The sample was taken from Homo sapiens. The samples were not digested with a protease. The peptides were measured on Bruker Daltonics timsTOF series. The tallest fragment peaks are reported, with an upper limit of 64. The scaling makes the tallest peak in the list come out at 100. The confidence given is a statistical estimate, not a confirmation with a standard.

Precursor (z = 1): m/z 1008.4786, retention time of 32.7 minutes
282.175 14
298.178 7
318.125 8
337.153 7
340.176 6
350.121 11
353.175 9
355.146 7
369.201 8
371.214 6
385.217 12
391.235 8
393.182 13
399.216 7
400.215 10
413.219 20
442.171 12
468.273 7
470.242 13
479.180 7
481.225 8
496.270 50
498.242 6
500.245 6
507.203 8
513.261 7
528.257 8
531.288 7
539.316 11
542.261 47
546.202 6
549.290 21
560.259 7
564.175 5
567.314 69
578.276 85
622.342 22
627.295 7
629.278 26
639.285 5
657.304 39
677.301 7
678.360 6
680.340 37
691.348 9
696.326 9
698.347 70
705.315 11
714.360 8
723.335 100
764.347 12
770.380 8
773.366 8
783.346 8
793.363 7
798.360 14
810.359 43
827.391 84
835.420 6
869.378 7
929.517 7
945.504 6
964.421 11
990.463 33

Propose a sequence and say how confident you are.
PTSPLAMEY (0.90)

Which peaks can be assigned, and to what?
int(PLA) = 282.175; int(SPL) = 298.178; int(TSPL) = 399.216; int(PLAM) = 413.219; y3 = 442.171; a5 = 468.273; b5 = 496.270; a6 = 539.316; int(PLAME) = 542.261; b6-H2O = 549.290; b6 = 567.314; b7-H2O = 680.340; b7 = 698.347; y6-H2O = 705.315; y6 = 723.335; y7 = 810.359; b8 = 827.391; precursor-H2O = 990.463
Probable second peptide in the scan: TTDIPLEGY, charge 1, m/z 1008.48; its peaks: b3 = 318.125; y4 = 481.225; b5 = 528.257; y5 = 578.276; b7 = 770.380